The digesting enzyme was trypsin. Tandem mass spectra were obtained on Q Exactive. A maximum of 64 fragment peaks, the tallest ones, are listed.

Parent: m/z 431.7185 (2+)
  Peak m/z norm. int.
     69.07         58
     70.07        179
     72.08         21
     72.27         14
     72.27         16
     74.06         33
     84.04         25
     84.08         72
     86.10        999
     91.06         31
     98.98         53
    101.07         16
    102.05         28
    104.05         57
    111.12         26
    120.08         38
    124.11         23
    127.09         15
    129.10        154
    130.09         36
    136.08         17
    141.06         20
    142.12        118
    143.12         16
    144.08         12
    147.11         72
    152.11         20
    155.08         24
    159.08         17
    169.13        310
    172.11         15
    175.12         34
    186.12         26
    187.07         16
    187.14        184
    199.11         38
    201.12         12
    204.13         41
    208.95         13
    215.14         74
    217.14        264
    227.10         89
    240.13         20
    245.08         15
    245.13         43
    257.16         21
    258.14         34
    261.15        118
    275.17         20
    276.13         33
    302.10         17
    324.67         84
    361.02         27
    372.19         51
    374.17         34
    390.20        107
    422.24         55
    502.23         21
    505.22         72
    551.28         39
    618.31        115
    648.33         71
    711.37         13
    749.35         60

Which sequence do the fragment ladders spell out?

Precursor m/z = 431.7185, charge = 2+, neutral mass = 861.422 Da.

Starting from water plus a proton (19.018), the y series reads from the C-terminus:
y1 147.11: +128.09 = K
y2 204.13: +57.02 = G
y3 261.15: +57.02 = G
y4 390.20: +129.05 = E
y5 505.22: +115.02 = D
y6 618.31: +113.09 = L/I
y7 749.35: +131.04 = M
Spacing between the final y ion and MH+: 113.08 = L/I

Match = IMLDEGGK, mass (calc.) = 861.427 Da. The mass differences alone cannot distinguish L from I.

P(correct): 0.99
Annotated peaks: {"imm. E-H2O": 84.04, "imm. K-NH3": 84.08, "imm. L/I": 86.10, "imm. E": 102.05, "imm. M": 104.05, "y1-H2O": 129.10, "y1-NH3": 130.09, "y1": 147.11, "internal EG-CO": 159.08, "y2-H2O": 186.12, "internal EG": 187.07, "y2": 204.13, "a2": 217.14, "internal DE": 245.08, "b2": 245.13, "y3": 261.15, "internal DEG": 302.10, "y4-H2O": 372.19, "y4": 390.20, "y5": 505.22, "y6": 618.31, "y7": 749.35}